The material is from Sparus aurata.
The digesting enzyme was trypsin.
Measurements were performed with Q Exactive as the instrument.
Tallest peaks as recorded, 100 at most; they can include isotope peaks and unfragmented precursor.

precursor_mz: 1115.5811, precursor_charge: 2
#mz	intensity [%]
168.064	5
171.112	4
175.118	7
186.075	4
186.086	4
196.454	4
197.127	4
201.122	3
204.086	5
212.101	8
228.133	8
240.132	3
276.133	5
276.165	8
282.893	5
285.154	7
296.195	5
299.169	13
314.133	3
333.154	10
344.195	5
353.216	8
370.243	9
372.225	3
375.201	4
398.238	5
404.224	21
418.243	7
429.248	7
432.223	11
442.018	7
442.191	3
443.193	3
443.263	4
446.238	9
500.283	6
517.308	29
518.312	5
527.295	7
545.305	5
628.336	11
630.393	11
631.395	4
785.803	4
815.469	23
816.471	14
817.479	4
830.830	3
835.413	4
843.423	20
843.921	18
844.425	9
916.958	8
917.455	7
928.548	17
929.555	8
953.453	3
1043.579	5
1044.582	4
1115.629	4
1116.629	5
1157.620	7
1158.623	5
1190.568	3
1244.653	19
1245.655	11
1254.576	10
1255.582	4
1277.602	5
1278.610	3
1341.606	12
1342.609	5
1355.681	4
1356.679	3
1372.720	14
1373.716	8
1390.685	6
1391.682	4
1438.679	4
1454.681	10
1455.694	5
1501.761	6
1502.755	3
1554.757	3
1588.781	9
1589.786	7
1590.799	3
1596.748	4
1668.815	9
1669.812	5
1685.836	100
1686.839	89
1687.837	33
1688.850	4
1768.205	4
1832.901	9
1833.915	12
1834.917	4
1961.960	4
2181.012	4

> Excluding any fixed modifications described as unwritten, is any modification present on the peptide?
Modifications to report: none.

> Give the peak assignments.
internal GI at 171.11; y1+ at 175.12; internal GQ at 186.09; internal GIG at 228.13; internal GAF at 276.13; y2+ at 276.17; internal IGQ at 299.17; internal PSE at 314.13; a5+ at 370.24; b5+ at 398.24; y3+ at 404.22; internal PSEQ at 442.19; y4-NH3+ at 500.28; y4+ at 517.31; y4+ M+1 at 518.31; b6-H2O+ at 527.30; b6+ at 545.31; y5+ at 630.39; y5+ M+1 at 631.40; y7+ at 815.47; y7+ M+1 at 816.47; y7+ M+2 at 817.48; y15++ at 843.42; y15++ M+1 at 843.92; y15++ M+2 at 844.43; y16++ at 916.96; y16++ M+1 at 917.46; y8+ at 928.55; y8+ M+1 at 929.56; y9+ at 1043.58; y9+ M+1 at 1044.58; y10+ at 1157.62; y10+ M+1 at 1158.62; y11+ at 1244.65; y11+ M+1 at 1245.66; y12-NH3+ at 1355.68; y12-NH3+ M+1 at 1356.68; y12+ at 1372.72; y12+ M+1 at 1373.72; b15-H2O+ at 1454.68; b15-H2O+ M+1 at 1455.69; y13+ at 1501.76; y13+ M+1 at 1502.76; y14+ at 1588.78; y14+ M+1 at 1589.79; y14+ M+2 at 1590.80; y15-NH3+ at 1668.82; y15-NH3+ M+1 at 1669.81; y15+ at 1685.84; y15+ M+1 at 1686.84; y15+ M+2 at 1687.84; y15+ M+3 at 1688.85; y16+ at 1832.90; y16+ M+1 at 1833.92; y16+ M+2 at 1834.92

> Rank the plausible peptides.
VGIGAFPSEQSNDIGQLLQTR (confidence 0.99)

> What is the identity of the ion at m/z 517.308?
m/z 517.308 is assigned as y4+, that is, the last 4 residues (LQTR), charge 1+.

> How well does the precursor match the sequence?
The computed m/z is 1115.5768; the error is therefore +3.9 ppm.